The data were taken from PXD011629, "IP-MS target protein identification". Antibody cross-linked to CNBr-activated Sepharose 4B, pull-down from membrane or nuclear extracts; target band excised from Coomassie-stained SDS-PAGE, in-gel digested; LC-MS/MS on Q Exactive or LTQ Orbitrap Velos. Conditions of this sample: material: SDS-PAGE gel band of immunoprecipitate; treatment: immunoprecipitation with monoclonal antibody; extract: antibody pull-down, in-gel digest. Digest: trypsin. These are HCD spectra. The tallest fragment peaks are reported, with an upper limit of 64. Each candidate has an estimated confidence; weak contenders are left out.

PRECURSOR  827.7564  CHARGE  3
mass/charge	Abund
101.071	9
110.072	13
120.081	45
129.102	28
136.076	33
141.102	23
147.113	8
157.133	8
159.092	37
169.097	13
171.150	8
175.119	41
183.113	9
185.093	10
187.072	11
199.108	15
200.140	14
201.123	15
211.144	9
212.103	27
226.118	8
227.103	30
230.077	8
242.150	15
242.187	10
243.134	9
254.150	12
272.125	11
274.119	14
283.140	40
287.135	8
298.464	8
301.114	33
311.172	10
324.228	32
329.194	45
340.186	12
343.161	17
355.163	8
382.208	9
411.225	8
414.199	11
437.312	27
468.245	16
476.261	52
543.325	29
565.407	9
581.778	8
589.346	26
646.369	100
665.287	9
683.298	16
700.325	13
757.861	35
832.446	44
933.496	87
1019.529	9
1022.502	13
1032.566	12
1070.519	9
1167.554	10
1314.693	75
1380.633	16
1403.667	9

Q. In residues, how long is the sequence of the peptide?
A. It has 23 residues.

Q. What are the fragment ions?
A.
101.071 → imm. Q
120.081 → imm. F
141.102 → internal AP-CO
159.092 → imm. W
169.097 → internal AP
175.119 → y1
183.113 → internal VT-H2O
187.072 → b2
199.108 → internal PE-CO
201.123 → internal VT
212.103 → internal PN
226.118 → internal QP
227.103 → internal PE
242.150 → internal LQ
243.134 → internal EL
283.140 → internal NAP
287.135 → internal TNA
301.114 → b3
329.194 → y3
340.186 → internal PEL
382.208 → internal PNAV
411.225 → internal APEL
414.199 → b4
468.245 → internal PELQ
476.261 → y4
589.346 → y5
646.369 → y6
683.298 → b7-NH3
700.325 → b7
832.446 → y7
933.496 → y8
1032.566 → y9
1167.554 → b11
1314.693 → y12

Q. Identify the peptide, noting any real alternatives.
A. GENITNAPELQPNAVTWGIFPGR - 99%